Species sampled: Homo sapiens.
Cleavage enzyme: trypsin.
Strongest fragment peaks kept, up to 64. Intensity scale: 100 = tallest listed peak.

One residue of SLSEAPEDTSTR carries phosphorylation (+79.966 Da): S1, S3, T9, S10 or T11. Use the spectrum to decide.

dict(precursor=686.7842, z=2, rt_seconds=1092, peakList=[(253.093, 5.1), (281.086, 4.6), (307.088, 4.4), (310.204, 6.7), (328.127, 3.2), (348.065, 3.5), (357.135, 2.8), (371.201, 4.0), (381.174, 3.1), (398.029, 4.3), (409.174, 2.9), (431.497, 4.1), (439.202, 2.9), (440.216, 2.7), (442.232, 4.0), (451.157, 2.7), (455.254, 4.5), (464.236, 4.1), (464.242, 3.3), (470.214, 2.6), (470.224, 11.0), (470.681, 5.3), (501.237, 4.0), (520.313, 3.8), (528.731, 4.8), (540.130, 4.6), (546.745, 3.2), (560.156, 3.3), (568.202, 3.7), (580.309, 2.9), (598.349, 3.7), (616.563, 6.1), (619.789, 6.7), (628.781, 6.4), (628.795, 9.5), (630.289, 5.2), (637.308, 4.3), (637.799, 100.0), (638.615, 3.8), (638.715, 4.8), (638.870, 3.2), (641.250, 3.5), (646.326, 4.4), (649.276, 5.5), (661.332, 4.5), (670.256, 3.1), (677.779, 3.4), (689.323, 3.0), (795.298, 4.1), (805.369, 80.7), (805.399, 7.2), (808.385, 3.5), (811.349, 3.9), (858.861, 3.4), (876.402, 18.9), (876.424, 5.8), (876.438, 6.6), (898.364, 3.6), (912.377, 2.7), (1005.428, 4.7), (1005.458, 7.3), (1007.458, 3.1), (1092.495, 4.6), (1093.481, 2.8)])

site: S1 | peptide: S[+79.9663]LSEAPEDTSTR. The assignment to S1 agrees with b2 at 281.086, y10(2+) at 546.745 and y10 at 1092.495, while the assignment to S3 does not. y7 at 805.369, y8 at 876.402 and y9 at 1005.458 can be explained by S1 but not by T9. S1 accounts for y7 at 805.369, y8 at 876.402 and y9 at 1005.458, which S10 cannot do.

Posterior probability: 0.98
Peak identities:
253.093	a2
281.086	b2
464.242	y4
470.224	b5-98
546.745	y10(2+)
568.202	b5
637.799	precursor-98(2+)
677.779	precursor-18(2+)
805.369	y7
811.349	b8-98
876.402	y8
912.377	b9-98
1005.458	y9
1092.495	y10